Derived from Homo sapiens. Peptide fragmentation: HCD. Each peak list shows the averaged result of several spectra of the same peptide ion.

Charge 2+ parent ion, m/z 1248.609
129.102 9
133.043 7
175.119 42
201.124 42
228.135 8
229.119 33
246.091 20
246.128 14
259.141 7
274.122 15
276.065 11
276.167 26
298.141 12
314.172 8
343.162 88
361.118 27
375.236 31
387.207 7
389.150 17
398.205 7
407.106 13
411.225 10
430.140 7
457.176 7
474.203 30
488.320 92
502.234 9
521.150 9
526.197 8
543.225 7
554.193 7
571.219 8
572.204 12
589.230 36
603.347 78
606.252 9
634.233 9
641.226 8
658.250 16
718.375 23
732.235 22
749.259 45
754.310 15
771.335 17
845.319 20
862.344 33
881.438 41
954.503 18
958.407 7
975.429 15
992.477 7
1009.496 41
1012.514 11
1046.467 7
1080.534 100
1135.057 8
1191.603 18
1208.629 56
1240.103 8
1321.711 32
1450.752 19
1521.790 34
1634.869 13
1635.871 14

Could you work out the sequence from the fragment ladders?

For precursor m/z 1248.609 and charge 2+: neutral mass 2495.203 Da.

y ions, from the C-terminus, starting at water plus a proton (19.018):
y1 175.119: +156.101 = R
y2 276.167: +101.048 = T
y3 375.236: +99.069 = V
y4 488.320: +113.084 = L/I
y5 603.347: +115.027 = D
y6 718.375: +115.028 = D
y7 881.438: +163.063 = Y
y8 1009.496: +128.058 = Q
y9 1080.534: +71.038 = A
y10 1208.629: +128.095 = K
y11 1321.711: +113.082 = L/I
y12 1450.752: +129.041 = E
y13 1521.790: +71.038 = A
y14 1634.869: +113.079 = L/I
MH+ - last y ion: 861.34 = a gap (residues unknown)

Reading the b ions from the N-terminus, with a proton (1.007) as the start:
b2 229.119: +228.112 = possibly D + L/I, or E + V, or M + P (order not shown)
b3 343.162: +114.043 = N
b4 474.203: +131.041 = M
b5 589.230: +115.027 = D
b ion 749.259: +160.029 = possibly C + G (order not shown)
b ion 862.344: +113.085 = L/I
b ion 975.429: +113.085 = L/I
b ion 1046.467: +71.038 = A

These steps get as far as [228.112 Da]NMD[160.029 Da]LLAELKAQYDDLVTR, leaving the gaps open. Each L may be isoleucine.

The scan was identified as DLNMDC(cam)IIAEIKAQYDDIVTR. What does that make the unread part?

DL accounts for the 228.112 gap (calc. 228.111).
C(cam) accounts for the 160.029 gap (calc. 160.031).
Peptide mass: 2495.204 Da (calculated).

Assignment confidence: 0.99
Fragment assignments:
Imm-C(cam)	133.043
y1	175.119
a2	201.124
internal-LN	228.135
b2	229.119
internal-NM	246.091
internal-C(cam)I-CO	246.128
y2-NH3	259.141
internal-C(cam)I	274.122
internal-DC(cam)	276.065
y2	276.167
internal-IAE	314.172
b3	343.162
internal-NMD	361.118
y3	375.236
internal-C(cam)II	387.207
internal-DC(cam)I	389.150
internal-MDC(cam)	407.106
b4-NH3	457.176
b4	474.203
y4	488.320
internal-DC(cam)II	502.234
internal-NMDC(cam)	521.150
b5-H2O	571.219
b5-NH3	572.204
b5	589.230
y5	603.347
y6	718.375
b6-NH3	732.235
b6	749.259
b7-NH3	845.319
b7	862.344
y7	881.438
y16^2	954.503
b8-NH3	958.407
b8	975.429
y8-NH3	992.477
y8	1009.496
b9	1046.467
y9	1080.534
y10-NH3	1191.603
y10	1208.629
prec-NH3^2	1240.103
y11	1321.711
y12	1450.752
y13	1521.790
y14	1634.869
y14 iso1	1635.871